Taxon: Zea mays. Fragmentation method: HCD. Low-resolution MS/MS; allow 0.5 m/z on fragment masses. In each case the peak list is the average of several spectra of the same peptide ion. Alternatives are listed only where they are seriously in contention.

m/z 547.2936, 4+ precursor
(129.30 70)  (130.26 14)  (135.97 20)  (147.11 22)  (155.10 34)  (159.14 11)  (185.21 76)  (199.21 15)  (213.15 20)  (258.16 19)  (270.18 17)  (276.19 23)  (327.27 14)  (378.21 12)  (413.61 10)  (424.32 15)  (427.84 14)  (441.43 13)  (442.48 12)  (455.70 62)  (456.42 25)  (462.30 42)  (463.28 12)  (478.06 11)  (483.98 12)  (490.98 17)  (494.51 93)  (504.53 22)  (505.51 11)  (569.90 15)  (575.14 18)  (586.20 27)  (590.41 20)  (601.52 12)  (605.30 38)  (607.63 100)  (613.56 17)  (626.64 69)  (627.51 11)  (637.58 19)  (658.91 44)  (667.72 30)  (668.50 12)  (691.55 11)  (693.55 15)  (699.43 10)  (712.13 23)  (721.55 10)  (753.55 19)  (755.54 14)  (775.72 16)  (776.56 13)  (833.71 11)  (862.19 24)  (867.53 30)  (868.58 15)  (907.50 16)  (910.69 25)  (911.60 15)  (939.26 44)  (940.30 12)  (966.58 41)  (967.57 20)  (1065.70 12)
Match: VIPGPGDKPM[+15.9949]IVVNYKGEEK 0.99
Modified residues: oxidation on M10
Formula: C98H160N24O30S
Monoisotopic mass: 2185.1453 Da
Bond coverage: 14 of 19
Residues whose order the peaks leave open: V1-I2, D7-K8, P9-I11, G17-E18
Fragment ions: y1 = 147.11, y2 = 276.19, y4 = 462.30, y5 = 590.41, y6 = 753.55, y7 = 867.53, y8 = 966.58, y8^2 = 483.98, y9 = 1065.70, y12^2 = 712.13, y14^2 = 833.71, y15^2 = 862.19, y16^2 = 910.69, y16^3 = 607.63, y17^2 = 939.26, y17^3 = 626.64, y18^3 = 658.91, b2 = 213.15, a2 = 185.21, y4 isotope = 463.28, y7 isotope = 868.58, y8 isotope = 967.57